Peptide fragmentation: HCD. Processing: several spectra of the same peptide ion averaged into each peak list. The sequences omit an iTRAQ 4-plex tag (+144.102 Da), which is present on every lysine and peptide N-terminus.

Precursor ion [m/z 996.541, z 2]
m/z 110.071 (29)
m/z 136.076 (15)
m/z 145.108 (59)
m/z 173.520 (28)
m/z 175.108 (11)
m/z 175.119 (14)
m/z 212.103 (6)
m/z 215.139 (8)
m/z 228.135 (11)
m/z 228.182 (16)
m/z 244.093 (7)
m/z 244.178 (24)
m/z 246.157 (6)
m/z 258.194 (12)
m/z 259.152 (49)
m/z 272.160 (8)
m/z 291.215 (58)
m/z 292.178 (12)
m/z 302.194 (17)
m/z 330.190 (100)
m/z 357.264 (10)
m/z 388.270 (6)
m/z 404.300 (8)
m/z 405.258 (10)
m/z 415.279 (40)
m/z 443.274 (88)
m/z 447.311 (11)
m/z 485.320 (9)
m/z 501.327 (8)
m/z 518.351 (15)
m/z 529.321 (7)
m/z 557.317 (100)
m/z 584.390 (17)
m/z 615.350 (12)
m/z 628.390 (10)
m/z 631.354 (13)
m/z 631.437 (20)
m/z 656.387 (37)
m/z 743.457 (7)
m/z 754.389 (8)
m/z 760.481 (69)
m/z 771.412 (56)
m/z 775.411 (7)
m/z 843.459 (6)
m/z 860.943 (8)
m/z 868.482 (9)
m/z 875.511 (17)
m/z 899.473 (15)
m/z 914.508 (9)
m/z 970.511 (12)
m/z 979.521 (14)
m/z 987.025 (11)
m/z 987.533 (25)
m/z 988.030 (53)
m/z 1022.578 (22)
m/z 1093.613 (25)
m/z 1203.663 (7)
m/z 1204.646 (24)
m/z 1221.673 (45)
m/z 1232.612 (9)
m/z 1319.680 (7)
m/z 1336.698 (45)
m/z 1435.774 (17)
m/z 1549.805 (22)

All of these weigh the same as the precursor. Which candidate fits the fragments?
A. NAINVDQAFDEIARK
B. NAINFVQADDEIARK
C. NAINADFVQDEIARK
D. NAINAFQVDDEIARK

Which one? A, NAINVDQAFDEIARK. Totals of matched b and y ions: 22 for A, 14 for B, 14 for C and 14 for D.

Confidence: high, 99%
Annotated peaks:
* 330.190 = b2
* 557.317 = b4
* 443.274 = b3
* 760.481 = y5
* 145.108 = tag ion
* 291.215 = y1
* 771.412 = b6
* 988.030 = parent-NH3(2+)
* 259.152 = b1
* 1336.698 = y10
* 1221.673 = y9
* 415.279 = a3
* 656.387 = b5
* 987.533 = parent-H2O(2+)
* 1093.613 = y8
* 1204.646 = y9-NH3
* 1549.805 = y12
* 1022.578 = y7
* 631.437 = y4
* 875.511 = y6
* 302.194 = a2
* 1435.774 = y11
* 518.351 = y3
* 899.473 = b7
* 970.511 = b8
* 228.135 = IN internal
* 447.311 = y2
* 628.390 = a5
* 1232.612 = b10
* 501.327 = y3-NH3
* 754.389 = b6-NH3
* 244.093 = DQ internal
* 743.457 = y5-NH3
* 1203.663 = y9-H2O
* 775.411 = y12(2+)
* 529.321 = a4
* 1319.680 = y10-NH3